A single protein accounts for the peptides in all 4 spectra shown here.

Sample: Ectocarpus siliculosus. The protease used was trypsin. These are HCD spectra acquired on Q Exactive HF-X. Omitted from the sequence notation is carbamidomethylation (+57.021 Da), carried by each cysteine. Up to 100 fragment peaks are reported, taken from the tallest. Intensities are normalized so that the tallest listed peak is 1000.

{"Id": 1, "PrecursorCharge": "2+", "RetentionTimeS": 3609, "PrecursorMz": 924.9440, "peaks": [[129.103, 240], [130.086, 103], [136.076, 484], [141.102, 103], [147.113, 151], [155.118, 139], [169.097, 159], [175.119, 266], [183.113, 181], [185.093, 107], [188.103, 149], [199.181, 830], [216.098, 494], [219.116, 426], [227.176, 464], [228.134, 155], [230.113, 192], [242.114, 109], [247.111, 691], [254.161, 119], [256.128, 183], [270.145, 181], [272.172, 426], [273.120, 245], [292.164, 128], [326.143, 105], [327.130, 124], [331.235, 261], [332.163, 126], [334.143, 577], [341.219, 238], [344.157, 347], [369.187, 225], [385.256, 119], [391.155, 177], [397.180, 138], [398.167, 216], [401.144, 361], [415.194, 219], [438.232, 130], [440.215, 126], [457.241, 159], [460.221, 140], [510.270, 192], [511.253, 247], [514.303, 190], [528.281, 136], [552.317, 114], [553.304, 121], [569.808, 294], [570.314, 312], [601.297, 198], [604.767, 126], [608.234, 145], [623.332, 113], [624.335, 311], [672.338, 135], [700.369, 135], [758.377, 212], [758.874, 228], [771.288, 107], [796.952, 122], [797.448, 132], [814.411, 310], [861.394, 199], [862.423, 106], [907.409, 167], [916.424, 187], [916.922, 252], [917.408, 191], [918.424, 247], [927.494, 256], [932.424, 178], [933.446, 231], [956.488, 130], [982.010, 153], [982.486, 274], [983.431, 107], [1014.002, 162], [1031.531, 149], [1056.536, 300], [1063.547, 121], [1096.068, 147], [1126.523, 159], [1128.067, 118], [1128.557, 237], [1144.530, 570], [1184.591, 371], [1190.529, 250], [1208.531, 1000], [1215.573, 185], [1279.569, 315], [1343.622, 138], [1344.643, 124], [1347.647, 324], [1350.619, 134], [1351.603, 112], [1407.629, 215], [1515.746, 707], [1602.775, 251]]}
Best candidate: M(+15.99)VSPAYQELNADEIPR
Probability correct: 99%
Annotation: 136.076 [imm(Y)], 175.119 [y1], 183.113 [b2-64], 219.116 [a2], 247.111 [b2], 254.161 [y2-18], 256.128 [SPA internal], 270.145 [b3-64], 272.172 [y2], 332.163 [PAY internal], 334.143 [b3], 385.256 [y3], 460.221 [PAYQ internal], 514.303 [y4], 601.297 [b6-64], 700.369 [y6], 758.377 [y13(2+)], 758.874 [y13(2+) M+1], 814.411 [y7], 916.424 [precursor-17(2+)], 916.922 [precursor-17(2+) M+1], 927.494 [y8], 1056.536 [y9], 1184.591 [y10], 1347.647 [y11], 1515.746 [y13], 1602.775 [y14]

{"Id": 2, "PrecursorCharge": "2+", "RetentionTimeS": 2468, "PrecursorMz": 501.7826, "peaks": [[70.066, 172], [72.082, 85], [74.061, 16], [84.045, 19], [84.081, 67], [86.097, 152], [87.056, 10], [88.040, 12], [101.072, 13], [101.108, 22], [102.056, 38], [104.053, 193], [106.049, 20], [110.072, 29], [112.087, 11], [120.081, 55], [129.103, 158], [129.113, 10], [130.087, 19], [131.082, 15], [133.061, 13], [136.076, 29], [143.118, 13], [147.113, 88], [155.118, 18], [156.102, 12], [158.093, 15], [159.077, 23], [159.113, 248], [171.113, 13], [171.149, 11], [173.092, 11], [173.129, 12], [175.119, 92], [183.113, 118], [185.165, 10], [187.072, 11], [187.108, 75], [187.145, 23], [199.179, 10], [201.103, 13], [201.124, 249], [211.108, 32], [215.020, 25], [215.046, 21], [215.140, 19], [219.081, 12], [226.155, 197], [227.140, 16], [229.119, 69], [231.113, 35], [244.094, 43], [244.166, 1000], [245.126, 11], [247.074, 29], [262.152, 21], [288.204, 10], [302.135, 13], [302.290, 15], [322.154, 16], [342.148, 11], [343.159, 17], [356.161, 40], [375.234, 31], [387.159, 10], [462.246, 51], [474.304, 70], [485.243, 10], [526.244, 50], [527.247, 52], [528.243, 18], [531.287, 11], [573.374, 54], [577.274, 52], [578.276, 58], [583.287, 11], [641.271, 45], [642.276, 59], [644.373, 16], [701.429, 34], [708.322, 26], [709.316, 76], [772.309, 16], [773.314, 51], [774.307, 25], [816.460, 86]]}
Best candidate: SVDQVVLSR
Probability correct: 99%
Annotation: 72.082 [imm(V)], 84.045 [imm(Q-17)], 86.097 [imm(L/I)], 88.040 [imm(D)], 101.072 [imm(Q)], 112.087 [imm(R-17)], 129.113 [imm(R)], 158.093 [y1-17], 159.113 [a2], 175.119 [y1], 187.108 [b2], 245.126 [y2-17], 262.152 [y2], 302.135 [b3], 375.234 [y3], 474.304 [y4], 573.374 [y5], 701.429 [y6], 816.460 [y7]

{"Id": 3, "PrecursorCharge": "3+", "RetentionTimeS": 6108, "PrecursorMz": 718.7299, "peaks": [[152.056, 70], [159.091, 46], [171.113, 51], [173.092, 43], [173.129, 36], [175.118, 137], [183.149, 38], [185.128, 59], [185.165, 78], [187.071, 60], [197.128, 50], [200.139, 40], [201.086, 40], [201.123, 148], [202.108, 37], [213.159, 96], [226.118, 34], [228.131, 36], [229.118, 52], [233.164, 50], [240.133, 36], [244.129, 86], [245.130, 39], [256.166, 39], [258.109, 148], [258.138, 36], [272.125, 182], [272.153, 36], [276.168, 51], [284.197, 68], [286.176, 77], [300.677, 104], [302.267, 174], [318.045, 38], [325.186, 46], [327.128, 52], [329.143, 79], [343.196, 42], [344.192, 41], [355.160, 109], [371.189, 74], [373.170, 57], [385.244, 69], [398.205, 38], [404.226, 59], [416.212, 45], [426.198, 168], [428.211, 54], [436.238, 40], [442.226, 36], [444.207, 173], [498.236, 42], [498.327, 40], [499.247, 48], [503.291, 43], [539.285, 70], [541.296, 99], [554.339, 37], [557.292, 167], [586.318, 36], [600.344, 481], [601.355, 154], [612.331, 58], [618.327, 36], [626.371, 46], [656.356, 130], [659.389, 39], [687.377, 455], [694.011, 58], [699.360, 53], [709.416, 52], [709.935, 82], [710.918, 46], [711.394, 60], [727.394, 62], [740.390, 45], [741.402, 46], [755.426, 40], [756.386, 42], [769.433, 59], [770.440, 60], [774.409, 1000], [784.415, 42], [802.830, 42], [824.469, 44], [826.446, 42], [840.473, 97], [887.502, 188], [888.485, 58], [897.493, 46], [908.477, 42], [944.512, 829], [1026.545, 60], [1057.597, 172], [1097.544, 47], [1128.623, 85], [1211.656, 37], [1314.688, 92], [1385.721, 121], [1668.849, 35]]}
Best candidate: DGVTAIVIAGEALGISSPVQTR
Probability correct: 99%
Annotation: 171.113 [LG internal], 173.092 [TA internal], 173.129 [VT-28 internal], 175.118 [y1], 185.128 [AI internal], 185.165 [IV-28 internal], 187.071 [GE internal], 197.128 [PV internal], 201.086 [EA internal], 201.123 [VT internal], 213.159 [IV internal], 244.129 [a3], 258.109 [AGE internal], 272.125 [b3], 276.168 [y2], 284.197 [AIV internal], 286.176 [TAI internal], 300.677 [y5(2+)], 325.186 [PVQ internal], 329.143 [AGEA internal], 344.192 [y6(2+)], 355.160 [b4-18], 371.189 [IAGE internal], 373.170 [b4], 385.244 [VTAI internal], 404.226 [y3], 416.212 [a5], 426.198 [b5-18], 444.207 [b5], 503.291 [y4], 539.285 [b6-18], 557.292 [b6], 600.344 [y5], 656.356 [b7], 687.377 [y6], 741.402 [y15-17(2+)], 756.386 [y7-18], 769.433 [b8], 774.409 [y7], 840.473 [b9], 887.502 [y8], 897.493 [b10], 944.512 [y9], 1026.545 [b11], 1057.597 [y10], 1128.623 [y11], 1314.688 [y13], 1385.721 [y14]

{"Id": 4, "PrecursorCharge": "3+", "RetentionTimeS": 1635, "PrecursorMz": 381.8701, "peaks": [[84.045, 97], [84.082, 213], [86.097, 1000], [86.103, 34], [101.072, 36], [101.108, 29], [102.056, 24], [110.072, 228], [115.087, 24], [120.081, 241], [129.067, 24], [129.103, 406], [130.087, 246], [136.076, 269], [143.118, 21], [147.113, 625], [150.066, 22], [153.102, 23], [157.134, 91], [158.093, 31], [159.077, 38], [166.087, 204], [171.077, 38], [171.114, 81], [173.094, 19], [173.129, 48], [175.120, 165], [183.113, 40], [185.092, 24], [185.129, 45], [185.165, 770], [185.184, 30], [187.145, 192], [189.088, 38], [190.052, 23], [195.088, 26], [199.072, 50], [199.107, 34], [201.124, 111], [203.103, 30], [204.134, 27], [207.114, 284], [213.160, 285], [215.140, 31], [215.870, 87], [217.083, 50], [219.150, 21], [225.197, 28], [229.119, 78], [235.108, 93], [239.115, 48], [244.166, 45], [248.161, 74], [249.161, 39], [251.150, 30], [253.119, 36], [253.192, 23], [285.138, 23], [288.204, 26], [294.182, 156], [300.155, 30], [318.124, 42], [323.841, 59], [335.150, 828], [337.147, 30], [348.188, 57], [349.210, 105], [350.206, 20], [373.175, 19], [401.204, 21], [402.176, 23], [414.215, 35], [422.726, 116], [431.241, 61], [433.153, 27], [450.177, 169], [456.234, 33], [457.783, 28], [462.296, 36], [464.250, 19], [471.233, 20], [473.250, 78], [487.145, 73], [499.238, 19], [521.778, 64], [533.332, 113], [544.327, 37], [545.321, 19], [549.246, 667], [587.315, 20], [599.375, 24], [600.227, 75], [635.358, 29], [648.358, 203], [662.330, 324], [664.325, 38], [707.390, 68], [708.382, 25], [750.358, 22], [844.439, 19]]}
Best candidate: TPTHYIHFK
Probability correct: 99%
Annotation: 84.082 [imm(K-17)], 86.097 [imm(L/I)], 101.108 [imm(K)], 110.072 [imm(H)], 120.081 [imm(F)], 129.103 [y1-18], 130.087 [y1-17], 136.076 [imm(Y)], 147.113 [y1], 171.114 [a2], 199.107 [b2], 294.182 [y2], 300.155 [b3], 348.188 [y8(3+)], 402.176 [THY internal], 414.215 [y3-17], 422.726 [y6(2+)], 431.241 [y3], 464.250 [y7-18(2+)], 473.250 [y7(2+)], 521.778 [y8(2+)], 544.327 [y4], 707.390 [y5], 844.439 [y6]
Likely interfering peptide: IDAITTK/2 at m/z 381.22, with 229.119 [b2], 248.161 [y2], 349.210 [y3], 462.296 [y4], 533.332 [y5], 648.358 [y6]

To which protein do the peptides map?
Pirin (Esi_0025_0075, D7FTF8).

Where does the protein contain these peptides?
SVDQVVLSR (11-19), MVSPAYQELNADEIPR (130-145), DGVTAIVIAGEALGISSPVQTR (149-170), TPTHYIHFK (171-179).

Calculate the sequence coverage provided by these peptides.
56 of its 304 residues (18%).